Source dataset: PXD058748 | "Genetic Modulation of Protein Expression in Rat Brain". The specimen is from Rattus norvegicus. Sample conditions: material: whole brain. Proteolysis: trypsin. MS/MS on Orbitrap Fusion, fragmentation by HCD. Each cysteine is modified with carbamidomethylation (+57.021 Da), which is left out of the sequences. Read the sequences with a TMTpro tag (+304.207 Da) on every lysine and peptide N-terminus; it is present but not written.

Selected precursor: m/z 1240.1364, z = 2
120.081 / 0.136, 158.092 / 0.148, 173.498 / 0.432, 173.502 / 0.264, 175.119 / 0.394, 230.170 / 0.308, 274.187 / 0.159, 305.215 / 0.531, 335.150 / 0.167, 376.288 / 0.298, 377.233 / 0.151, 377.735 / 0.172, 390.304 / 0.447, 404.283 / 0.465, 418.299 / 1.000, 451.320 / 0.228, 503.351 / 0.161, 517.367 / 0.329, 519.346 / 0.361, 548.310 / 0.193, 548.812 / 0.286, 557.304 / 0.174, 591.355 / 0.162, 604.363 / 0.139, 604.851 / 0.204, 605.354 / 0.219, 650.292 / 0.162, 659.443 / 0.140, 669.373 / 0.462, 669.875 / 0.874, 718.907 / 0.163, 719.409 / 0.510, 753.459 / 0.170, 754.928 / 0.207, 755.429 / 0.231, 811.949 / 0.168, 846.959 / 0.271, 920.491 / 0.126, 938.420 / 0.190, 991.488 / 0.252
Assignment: VVGVQEDGSVVDVLESVECR (probable, 90%)
Modifications: only the fixed ones
Elemental formula: C98[13C]7H176N26[15N]2O38S
Monoisotopic mass: 2478.2597 Da
Matched intensity: 24%
Protein match: Transmembrane protein 132B (Tmem132b, A0A0G2K3D9)
Residues whose order the peaks leave open: G3-V4, Q5-D12, V13-E15, S16-E18
Annotated peaks:
120.081 / 0.136 "?", 158.092 / 0.148 "y1-17", 173.498 / 0.432 "?", 173.502 / 0.264 "?", 175.119 / 0.394 "y1", 230.170 / 0.308 "?", 274.187 / 0.159 "?", 305.215 / 0.531 "intact tag", 335.150 / 0.167 "y2", 376.288 / 0.298 "a1", 377.233 / 0.151 "?", 377.735 / 0.172 "?", 390.304 / 0.447 "?", 404.283 / 0.465 "b1", 418.299 / 1.000 "?", 451.320 / 0.228 "?", 503.351 / 0.161 "b2", 517.367 / 0.329 "?", 519.346 / 0.361 "?", 548.310 / 0.193 "?", 548.812 / 0.286 "?", 557.304 / 0.174 "?", 591.355 / 0.162 "?", 604.363 / 0.139 "?", 604.851 / 0.204 "?", 605.354 / 0.219 "?", 650.292 / 0.162 "y5", 659.443 / 0.140 "b4", 669.373 / 0.462 "?", 669.875 / 0.874 "?", 718.907 / 0.163 "?", 719.409 / 0.510 "?", 753.459 / 0.170 "?", 754.928 / 0.207 "?", 755.429 / 0.231 "?", 811.949 / 0.168 "?", 846.959 / 0.271 "?", 920.491 / 0.126 "?", 938.420 / 0.190 "?", 991.488 / 0.252 "y8"